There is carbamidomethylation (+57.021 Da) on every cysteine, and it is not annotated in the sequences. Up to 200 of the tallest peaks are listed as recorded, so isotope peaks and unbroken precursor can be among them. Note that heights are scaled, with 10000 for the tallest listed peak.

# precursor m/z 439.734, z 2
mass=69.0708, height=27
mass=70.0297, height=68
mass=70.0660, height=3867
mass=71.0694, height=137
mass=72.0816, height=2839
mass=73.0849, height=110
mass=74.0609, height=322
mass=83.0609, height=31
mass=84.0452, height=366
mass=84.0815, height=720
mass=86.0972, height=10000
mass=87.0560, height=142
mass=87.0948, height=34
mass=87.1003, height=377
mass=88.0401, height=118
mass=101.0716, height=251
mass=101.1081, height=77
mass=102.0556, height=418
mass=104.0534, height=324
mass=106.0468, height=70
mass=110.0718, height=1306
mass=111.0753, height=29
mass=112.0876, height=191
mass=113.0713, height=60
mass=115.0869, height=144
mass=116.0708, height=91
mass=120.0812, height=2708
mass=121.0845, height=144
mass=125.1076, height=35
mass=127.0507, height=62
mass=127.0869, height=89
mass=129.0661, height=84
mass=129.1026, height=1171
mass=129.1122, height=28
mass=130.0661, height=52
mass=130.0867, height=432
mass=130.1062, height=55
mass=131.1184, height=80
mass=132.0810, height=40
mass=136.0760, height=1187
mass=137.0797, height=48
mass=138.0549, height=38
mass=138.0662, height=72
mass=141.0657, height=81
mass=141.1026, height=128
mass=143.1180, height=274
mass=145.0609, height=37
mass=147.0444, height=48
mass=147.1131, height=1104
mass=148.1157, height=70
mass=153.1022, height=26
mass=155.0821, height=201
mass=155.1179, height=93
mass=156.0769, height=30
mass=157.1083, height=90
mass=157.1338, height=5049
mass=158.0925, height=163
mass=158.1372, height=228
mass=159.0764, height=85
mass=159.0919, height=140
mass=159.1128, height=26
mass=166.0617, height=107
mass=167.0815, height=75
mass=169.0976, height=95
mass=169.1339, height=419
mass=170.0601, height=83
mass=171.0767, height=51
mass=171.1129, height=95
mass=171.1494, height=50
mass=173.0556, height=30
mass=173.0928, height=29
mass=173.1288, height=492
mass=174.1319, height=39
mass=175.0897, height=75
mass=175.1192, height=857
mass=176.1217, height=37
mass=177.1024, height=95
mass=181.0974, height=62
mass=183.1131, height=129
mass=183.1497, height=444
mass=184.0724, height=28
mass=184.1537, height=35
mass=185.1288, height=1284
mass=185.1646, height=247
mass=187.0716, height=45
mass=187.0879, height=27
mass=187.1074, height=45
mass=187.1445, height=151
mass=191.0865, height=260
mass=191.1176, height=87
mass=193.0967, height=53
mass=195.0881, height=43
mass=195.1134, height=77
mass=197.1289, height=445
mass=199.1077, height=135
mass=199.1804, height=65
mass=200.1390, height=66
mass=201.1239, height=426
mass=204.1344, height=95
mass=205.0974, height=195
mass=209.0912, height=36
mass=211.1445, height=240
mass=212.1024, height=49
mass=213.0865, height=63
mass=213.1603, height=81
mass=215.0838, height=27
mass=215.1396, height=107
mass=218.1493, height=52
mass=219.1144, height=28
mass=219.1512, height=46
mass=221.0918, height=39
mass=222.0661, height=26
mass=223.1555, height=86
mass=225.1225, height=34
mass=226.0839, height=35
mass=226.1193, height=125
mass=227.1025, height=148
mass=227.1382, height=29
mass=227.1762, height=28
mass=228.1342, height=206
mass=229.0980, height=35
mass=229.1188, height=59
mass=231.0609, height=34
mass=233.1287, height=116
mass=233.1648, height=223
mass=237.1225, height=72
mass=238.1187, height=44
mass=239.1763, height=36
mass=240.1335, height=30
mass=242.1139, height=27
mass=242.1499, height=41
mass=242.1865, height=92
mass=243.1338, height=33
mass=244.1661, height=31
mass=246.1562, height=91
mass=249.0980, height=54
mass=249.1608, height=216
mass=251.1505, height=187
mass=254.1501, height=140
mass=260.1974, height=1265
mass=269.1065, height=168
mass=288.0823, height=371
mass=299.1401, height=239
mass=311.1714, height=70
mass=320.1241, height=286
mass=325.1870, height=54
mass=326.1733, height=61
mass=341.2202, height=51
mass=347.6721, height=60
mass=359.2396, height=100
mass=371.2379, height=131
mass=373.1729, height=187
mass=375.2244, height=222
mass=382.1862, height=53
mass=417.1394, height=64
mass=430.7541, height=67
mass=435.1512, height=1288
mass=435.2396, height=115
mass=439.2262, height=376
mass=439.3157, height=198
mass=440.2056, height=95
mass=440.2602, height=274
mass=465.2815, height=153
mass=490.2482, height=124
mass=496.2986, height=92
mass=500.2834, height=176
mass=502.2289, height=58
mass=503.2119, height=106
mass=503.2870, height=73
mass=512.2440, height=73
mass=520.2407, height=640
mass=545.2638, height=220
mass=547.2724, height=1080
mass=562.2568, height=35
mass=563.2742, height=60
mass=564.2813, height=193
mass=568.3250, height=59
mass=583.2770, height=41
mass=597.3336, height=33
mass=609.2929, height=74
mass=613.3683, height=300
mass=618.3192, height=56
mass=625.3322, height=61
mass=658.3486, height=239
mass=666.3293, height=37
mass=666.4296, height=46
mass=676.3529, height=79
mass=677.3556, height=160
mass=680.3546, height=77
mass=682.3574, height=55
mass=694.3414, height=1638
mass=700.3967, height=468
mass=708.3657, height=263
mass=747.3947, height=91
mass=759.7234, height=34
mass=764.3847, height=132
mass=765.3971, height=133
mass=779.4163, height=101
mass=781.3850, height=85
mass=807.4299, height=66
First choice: ALFGDDIK
Est. probability: 99%
Other possibilities: n/a
Modifications: none | Calculated monoisotopic mass: 877.4545 Da | Explained intensity: 52% | Backbone bonds with an ion: 7 of 7 | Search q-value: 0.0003 | Protein match: Phenylalanine--tRNA ligase alpha subunit (pheS, A0ABY3ZAG5) | Residues: 259-266 | Protein's organism: Streptomyces rimosus | Precursor neutral mass: 877.453 Da | Order taken from the database: none
Peak identities:
84.08	immonium K-NH3
86.10	immonium L/I
87.10	immonium L/I iso1
88.04	immonium D
101.11	immonium K
120.08	immonium F
121.08	immonium F iso1
129.10	y1-H2O
130.09	y1-NH3
145.06	int(GD-CO)
147.11	y1
148.12	y1 iso1
157.13	a2
158.14	a2 iso1
173.06	int(GD)
177.10	int(FG-CO)
185.13	b2
201.12	int(DI-CO)
205.10	int(FG)
229.12	int(DI)
231.06	int(DD)
242.19	y2-H2O
260.20	y2
288.08	int(GDD)
320.12	int(FGD)
347.67	y6(2+)
375.22	y3
435.15	int(FGDD)
490.25	y4
547.27	y5
694.34	y6
807.43	y7

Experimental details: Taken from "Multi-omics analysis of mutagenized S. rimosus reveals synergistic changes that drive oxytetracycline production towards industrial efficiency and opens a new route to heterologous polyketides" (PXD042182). Taxonomy: Streptomyces rimosus subsp. rimosus. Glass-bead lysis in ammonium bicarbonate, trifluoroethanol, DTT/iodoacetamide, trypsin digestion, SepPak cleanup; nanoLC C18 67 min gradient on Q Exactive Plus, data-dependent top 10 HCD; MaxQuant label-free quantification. Sample conditions: material: cells. The proteins were cleaved with trypsin. Fragment m/z values are singly charged equivalents where a charge could be assigned, and as recorded otherwise.